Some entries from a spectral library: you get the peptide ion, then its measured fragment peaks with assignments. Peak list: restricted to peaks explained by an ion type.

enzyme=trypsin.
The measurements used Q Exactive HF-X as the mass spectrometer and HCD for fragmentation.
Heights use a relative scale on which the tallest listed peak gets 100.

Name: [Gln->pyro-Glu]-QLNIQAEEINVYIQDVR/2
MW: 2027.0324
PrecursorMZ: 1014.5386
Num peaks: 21
175.121 87 y1
274.191 59 y2
329.150 15 internal QAE
339.171 100 b3
389.221 15 y3
424.262 79 a4
452.256 69 b4
458.194 16 internal QAEE
517.280 33 y4
580.318 31 b5
630.367 26 y5
651.355 48 b6
780.402 19 b7
793.431 71 y6
892.505 16 y7
1006.544 57 y8
1119.632 30 y9
1235.644 19 b11
1377.719 28 y11
1448.755 47 y12
1576.821 15 y13
Chance of being right: 0.99

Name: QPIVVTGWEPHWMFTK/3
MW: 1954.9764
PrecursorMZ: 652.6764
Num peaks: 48
102.057 14 imm E
110.073 8 imm H
120.083 41 imm F
129.104 30 y1-H2O
130.088 18 y1-NH3
147.115 37 y1
159.094 60 imm W
171.152 17 internal VV-CO
173.131 11 internal VT-CO
185.168 41 internal IV-CO
199.147 10 internal VV
201.126 15 internal VT
208.111 38 b2-H2O
209.095 28 b2-NH3
213.163 19 internal IV
235.123 22 internal PH
244.112 18 internal GW
248.164 28 y2
316.135 9 internal WE
322.181 16 b3-NH3
345.161 21 internal TGW
395.233 19 y3
420.268 9 b4-H2O
421.252 39 b4-NH3
425.212 18 y6(2+)
473.741 60 y7(2+)
519.339 8 b5-H2O
526.277 17 y4
529.253 9 y8-H2O(2+)
613.829 16 b11-H2O(2+)
631.299 8 y9(2+)
646.672 50 prec-H2O(3+)
659.815 20 y10(2+)
677.411 20 b7-H2O
699.318 9 internal PHWMF
706.871 10 b12-H2O(2+)
710.340 44 y11(2+)
712.360 35 y5
759.876 26 y12(2+)
772.388 11 b13-H2O(2+)
849.421 19 y6
863.485 21 b8-H2O
896.457 10 b15-H2O(2+)
946.474 100 y7
992.536 34 b9-H2O
1075.522 20 y8
1318.630 10 y10
1419.668 9 y11
Chance of being right: 0.99

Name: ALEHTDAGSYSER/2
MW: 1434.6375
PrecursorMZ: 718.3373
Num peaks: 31
102.057 8 imm E
110.073 54 imm H
136.079 7 imm Y
157.136 31 a2
175.121 23 y1
185.131 31 b2
221.109 7 internal HT-H2O
239.119 13 internal HT
249.103 12 internal EH-H2O
267.113 30 internal EH
391.202 10 y3
423.239 24 a4
451.239 26 b4
534.276 7 b5-H2O
552.288 21 b5
552.747 61 y10-H2O(2+)
561.754 100 y10(2+)
617.268 28 y11-H2O(2+)
626.270 28 y11(2+)
649.296 5 b6-H2O
667.315 11 b6
682.818 14 y12(2+)
698.323 30 y6
709.333 60 prec-H2O(2+)
738.353 13 b7
769.355 46 y7
884.383 52 y8
967.438 7 y9-H2O
985.437 95 y9
1122.503 17 y10
1251.539 10 y11
Chance of being right: 0.99

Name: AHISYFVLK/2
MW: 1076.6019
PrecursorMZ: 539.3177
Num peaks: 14
110.073 29 imm H
120.083 52 imm F
129.104 66 y1-H2O
130.088 42 y1-NH3
136.077 31 imm Y
147.115 70 y1
181.111 22 a2
209.106 100 b2
260.201 35 y2
322.191 21 b3
503.799 17 y8(2+)
719.363 13 b6
756.441 21 y6
869.523 31 y7
Chance of being right: 0.99